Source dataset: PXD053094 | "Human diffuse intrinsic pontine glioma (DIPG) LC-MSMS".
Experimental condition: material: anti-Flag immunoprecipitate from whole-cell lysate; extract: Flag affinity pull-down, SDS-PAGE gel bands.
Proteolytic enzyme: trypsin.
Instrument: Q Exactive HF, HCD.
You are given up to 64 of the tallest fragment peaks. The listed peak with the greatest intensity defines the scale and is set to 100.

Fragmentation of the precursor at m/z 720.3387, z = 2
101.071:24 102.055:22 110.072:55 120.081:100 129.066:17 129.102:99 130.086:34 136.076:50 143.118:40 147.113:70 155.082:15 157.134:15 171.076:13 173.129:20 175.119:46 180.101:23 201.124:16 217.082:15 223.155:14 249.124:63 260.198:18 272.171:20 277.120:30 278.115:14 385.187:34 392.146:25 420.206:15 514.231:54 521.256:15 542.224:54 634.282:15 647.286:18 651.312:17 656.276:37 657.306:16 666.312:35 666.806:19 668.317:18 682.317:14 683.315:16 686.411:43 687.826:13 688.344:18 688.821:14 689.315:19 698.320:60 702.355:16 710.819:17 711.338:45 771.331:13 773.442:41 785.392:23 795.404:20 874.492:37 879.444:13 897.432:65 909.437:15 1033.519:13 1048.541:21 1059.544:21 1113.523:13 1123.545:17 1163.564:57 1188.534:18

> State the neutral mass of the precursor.
1438.663 Da, found by subtracting 1.00728 from the m/z and multiplying the difference by 2.

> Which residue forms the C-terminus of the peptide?
K (lysine).

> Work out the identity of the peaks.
[(147.11, "y1 +K"), (260.20, "y2 +I"), (686.41, "y6"), (773.44, "y7 +S"), (874.49, "y8 +T"), (1048.54, "y9 +C(pam)"), (1163.56, "y10 +D"), (277.12, "b2 +FE"), (392.15, "b3 +D"), (129.10, "y1-18"), (130.09, "y1-17"), (249.12, "a2"), (711.34, "precursor-18^2+"), (102.06, "imm E"), (120.08, "imm F")]

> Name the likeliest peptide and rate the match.
FEDC(pam)TSPETVIK [firm, 99%]

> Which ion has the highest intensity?
m/z 120.081 corresponds to imm F, i.e. the immonium ion of phenylalanine.

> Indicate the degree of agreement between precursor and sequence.
Computed m/z 720.3398, giving -1.5 ppm error.

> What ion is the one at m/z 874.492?
It is y8 at m/z 874.492: the last 8 residues (TSPETVIK), charge 1+.